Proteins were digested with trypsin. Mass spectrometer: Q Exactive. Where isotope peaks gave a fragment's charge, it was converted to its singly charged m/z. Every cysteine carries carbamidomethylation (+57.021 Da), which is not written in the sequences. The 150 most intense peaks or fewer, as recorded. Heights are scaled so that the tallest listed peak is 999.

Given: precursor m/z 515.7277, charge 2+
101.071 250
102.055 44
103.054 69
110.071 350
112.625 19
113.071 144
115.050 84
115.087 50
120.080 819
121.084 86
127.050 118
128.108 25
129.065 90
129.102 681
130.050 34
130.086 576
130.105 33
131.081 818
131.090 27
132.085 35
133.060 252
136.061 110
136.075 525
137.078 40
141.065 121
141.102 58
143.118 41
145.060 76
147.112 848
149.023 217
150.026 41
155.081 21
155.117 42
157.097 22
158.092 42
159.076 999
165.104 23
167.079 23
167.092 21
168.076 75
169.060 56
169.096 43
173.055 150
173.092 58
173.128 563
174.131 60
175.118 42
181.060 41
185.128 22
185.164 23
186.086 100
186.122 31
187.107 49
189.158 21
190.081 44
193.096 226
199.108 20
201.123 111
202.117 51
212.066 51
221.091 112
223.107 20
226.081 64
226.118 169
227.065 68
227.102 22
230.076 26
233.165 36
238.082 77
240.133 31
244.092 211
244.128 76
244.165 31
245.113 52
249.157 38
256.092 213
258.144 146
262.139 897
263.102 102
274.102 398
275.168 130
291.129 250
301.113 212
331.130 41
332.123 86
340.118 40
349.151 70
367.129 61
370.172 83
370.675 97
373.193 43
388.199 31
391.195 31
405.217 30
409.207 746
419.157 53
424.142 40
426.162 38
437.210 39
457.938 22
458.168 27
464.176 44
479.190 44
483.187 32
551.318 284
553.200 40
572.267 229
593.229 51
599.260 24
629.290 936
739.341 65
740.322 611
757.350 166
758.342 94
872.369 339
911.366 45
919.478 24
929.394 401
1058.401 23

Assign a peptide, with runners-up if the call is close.
TGDQGYFDK
Assignment confidence: 99%

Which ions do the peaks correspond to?
imm. Q 101.071 | imm. F 120.080 | imm. F iso1 121.084 | y1-H2O 129.102 | y1-NH3 130.086 | y1-H2O iso1 130.105 | a2 131.081 | y1-NH3 iso1 131.090 | a2 iso1 132.085 | imm. Y 136.075 | imm. Y iso1 137.078 | b2-H2O 141.065 | int GD-CO 145.060 | y1 147.112 | int QG-CO 158.092 | b2 159.076 | int GD 173.055 | int QG 186.086 | int GY-CO 193.096 | int GY 221.091 | int DQ 244.092 | y2-H2O 244.128 | y2-NH3 245.113 | b3-H2O 256.092 | y2 262.139 | int FD 263.102 | b3 274.102 | int GDQ 301.113 | int QGY 349.151 | y6-H2O²⁺ 370.172 | y3-H2O 391.195 | y3 409.207 | int YFD 426.162 | int DQGY 464.176 | int GYFD 483.187 | y4 572.267 | y5 629.290 | y6-H2O 739.341 | y6-NH3 740.322 | y6 757.350 | y7 872.369 | y8 929.394

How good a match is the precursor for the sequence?
Compared with the calculated m/z (515.7274), the error amounts to +0.5 ppm.